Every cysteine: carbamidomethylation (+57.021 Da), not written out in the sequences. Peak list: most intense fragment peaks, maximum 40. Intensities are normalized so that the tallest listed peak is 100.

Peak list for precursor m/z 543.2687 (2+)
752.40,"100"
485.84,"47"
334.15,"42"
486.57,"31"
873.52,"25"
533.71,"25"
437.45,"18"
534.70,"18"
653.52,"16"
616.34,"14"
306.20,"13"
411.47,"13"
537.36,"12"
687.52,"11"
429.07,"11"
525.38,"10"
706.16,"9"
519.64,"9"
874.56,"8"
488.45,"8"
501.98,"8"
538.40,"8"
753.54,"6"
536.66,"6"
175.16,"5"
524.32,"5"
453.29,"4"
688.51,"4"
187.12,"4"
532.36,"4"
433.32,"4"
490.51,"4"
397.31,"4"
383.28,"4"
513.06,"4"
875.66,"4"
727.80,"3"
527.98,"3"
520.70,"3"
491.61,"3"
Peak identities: y5+ (653.52) | y6+ (752.40) | b2+ (334.15) | b3+ (433.32) | a2+ (306.20) | y6+ iso1 (753.54)
Peptide: FWVDYIDK (very likely)
PTMs: none | Molecular formula: C54H72N10O14 | Theoretical neutral mass: 1084.5229 Da | Precursor error: -0.1 ppm | Bonds covered: 2 of 7 | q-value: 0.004

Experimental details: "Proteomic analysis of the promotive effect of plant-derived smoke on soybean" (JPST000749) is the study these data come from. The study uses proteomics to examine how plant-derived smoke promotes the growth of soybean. Experimental condition: organism: Glycine max (soybean). The proteins were cleaved with trypsin. The instrument used was LTQ Orbitrap. Expect fragment mass errors of up to 0.5 m/z.